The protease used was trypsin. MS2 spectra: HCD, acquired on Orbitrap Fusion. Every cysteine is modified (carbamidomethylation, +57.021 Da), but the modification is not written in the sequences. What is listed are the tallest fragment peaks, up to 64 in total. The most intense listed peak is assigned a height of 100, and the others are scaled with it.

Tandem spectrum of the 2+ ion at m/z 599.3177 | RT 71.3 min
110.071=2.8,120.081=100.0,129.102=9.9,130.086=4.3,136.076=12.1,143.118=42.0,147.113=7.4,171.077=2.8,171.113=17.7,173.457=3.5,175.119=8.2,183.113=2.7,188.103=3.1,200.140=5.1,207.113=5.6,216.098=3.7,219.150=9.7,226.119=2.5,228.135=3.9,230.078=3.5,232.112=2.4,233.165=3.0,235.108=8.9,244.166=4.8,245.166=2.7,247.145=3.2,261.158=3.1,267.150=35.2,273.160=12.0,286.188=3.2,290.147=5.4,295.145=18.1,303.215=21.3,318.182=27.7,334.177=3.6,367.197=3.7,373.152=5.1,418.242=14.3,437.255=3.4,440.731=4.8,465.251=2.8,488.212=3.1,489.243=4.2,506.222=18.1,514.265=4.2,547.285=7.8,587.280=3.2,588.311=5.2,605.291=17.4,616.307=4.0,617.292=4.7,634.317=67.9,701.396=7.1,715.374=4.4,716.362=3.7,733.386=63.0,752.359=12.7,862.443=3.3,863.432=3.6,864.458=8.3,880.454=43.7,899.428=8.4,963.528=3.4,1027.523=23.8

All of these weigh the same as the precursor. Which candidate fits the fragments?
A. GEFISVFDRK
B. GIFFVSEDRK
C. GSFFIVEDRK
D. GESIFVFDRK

It is B, GIFFVSEDRK. Matched b and y ions by option: 3 for A, 14 for B, 4 for C and 3 for D.

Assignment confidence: 0.99
Ions assigned: 120.081: imm(F); 634.317: y5; 733.386: y6; 880.454: y7; 143.118: a2; 267.150: int FF-CO; 318.182: b3; 1027.523: y8; 303.215: y2; 295.145: int FF; 171.113: b2; 418.242: y3; 129.102: y1-H2O; 219.150: int FV-CO; 547.285: y4; 147.113: y1; 440.731: y7++; 617.292: y5-NH3; 715.374: y6-H2O; 130.086: y1-NH3; 514.265: y8++; 616.307: y5-H2O; 716.362: y6-NH3; 367.197: y6++; 863.432: y7-NH3; 334.177: int FVS; 437.255: a4; 862.443: y7-H2O; 286.188: y2-NH3; 247.145: int FV; 261.158: int IF; 488.212: int SEDR; 233.165: int IF-CO; 465.251: b4